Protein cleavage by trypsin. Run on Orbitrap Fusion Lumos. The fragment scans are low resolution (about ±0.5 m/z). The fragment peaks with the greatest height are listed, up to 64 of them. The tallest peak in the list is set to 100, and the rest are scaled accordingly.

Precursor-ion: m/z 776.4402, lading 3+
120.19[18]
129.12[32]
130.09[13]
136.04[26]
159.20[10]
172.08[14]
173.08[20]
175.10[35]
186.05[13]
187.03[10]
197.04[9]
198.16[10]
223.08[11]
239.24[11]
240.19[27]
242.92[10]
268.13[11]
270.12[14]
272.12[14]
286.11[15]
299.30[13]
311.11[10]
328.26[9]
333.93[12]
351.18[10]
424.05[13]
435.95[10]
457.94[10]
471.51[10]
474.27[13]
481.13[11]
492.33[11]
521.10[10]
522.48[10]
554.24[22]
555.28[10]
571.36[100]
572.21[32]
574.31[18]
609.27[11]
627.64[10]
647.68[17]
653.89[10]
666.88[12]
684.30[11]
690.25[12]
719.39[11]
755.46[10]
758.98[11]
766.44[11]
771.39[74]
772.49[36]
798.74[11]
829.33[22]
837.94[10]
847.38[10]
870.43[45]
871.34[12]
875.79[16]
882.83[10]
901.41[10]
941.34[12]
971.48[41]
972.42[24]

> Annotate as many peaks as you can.
571.36 is y5 or y11^2, 771.39 is y7, 870.43 is y8, 971.48 is y9, 772.49 is y7 M+1, 175.10 is y1, 129.12 is b2^2, 136.04 is Imm-Y, 972.42 is y9 M+1, 554.24 is y5-17, 286.11 is y2-18 or y5^2, 474.27 is y4, 871.34 is y8 M+1, 609.27 is b6-17, 684.30 is y6, 435.95 is y8^2, 311.11 is b3-17, 328.26 is b3

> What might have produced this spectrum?
QKALNAGYILNGLTVSIPGLER
How sure: almost certain, 99%

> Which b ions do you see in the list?
b2 and b3.

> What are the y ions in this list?
y1, y4, y6, y7, y8 and y9.

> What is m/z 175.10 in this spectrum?
At m/z 175.10 the ion is y1, which denotes the last residue (R), charge 1+.